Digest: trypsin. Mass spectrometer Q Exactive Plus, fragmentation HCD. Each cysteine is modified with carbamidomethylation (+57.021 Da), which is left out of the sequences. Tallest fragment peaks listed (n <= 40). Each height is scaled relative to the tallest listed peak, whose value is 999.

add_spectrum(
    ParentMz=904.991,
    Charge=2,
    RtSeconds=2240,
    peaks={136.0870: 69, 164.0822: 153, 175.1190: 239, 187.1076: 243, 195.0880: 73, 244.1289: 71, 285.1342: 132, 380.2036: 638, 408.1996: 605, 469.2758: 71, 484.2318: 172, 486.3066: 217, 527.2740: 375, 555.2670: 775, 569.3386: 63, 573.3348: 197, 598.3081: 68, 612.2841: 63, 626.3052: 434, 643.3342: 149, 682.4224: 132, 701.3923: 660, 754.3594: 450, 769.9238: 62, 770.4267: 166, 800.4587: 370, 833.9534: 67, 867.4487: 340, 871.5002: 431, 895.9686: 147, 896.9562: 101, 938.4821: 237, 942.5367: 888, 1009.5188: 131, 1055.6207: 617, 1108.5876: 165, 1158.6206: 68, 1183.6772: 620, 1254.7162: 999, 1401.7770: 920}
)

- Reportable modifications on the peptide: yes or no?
  Negative.

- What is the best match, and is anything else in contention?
  AAAGHFAQIAAVGASPITR, 99%

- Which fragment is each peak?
  175.1190 y1, 195.0880 internal GH, 285.1342 internal HF, 380.2036 a5, 408.1996 b5, 469.2758 y4-NH3, 484.2318 internal HFAQ, 486.3066 y4, 527.2740 a6, 555.2670 b6, 573.3348 y5, 598.3081 a7, 626.3052 b7, 701.3923 y7, 754.3594 b8, 769.9238 y15++, 800.4587 y8, 833.9534 y17++, 867.4487 b9, 871.5002 y9, 938.4821 b10, 942.5367 y10, 1009.5188 b11, 1055.6207 y11, 1108.5876 b12, 1183.6772 y12, 1254.7162 y13, 1401.7770 y14

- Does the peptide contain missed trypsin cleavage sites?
  None.

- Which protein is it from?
  Soluble lytic murein transglycosylase SdpA (sdpA, A0A0H3C7P1), residues 358 to 376.